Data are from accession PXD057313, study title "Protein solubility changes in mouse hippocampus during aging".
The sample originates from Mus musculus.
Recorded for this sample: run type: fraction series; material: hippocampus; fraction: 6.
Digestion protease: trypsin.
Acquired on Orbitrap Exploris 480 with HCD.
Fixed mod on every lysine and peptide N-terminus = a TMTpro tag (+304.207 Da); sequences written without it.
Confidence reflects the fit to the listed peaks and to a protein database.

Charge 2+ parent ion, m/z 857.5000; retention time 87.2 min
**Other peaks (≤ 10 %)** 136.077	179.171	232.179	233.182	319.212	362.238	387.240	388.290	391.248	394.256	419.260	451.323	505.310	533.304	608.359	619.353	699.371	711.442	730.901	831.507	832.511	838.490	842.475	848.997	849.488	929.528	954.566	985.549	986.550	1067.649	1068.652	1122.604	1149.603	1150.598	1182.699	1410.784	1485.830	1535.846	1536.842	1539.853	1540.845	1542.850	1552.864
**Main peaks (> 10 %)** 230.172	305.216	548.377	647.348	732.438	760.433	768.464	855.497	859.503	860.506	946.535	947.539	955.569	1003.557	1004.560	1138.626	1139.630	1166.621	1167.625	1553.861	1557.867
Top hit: GGNNLVSGYPK, almost certain, 99%
Mods: only the fixed ones
Elemental formula: C64[13C]14H126N16[15N]4O22
Cleavages seen: 10 of 10
From protein: Hemopexin (Hpx, Q91X72)
Organism: Mus musculus
Precursor neutral mass: 1712.985 Da
Identified fragments: imm Y at 136.08, tag ion at 305.22, b1 at 362.24, b2 at 419.26, y1 at 451.32, a3 at 505.31, b3 at 533.30, y2 at 548.38, a4 at 619.35, b4 at 647.35, y3 at 711.44, a5 at 732.44, b5 at 760.43, y4 at 768.46, a6 at 831.51, a6 isotope at 832.51, b6-NH3 at 842.48, y5 at 855.50, b6 at 859.50, b7 at 946.54, y6 at 954.57, b8-H2O at 985.55, b8 at 1003.56, y7 at 1067.65, a9 at 1138.63, b9-NH3 at 1149.60, b9 at 1166.62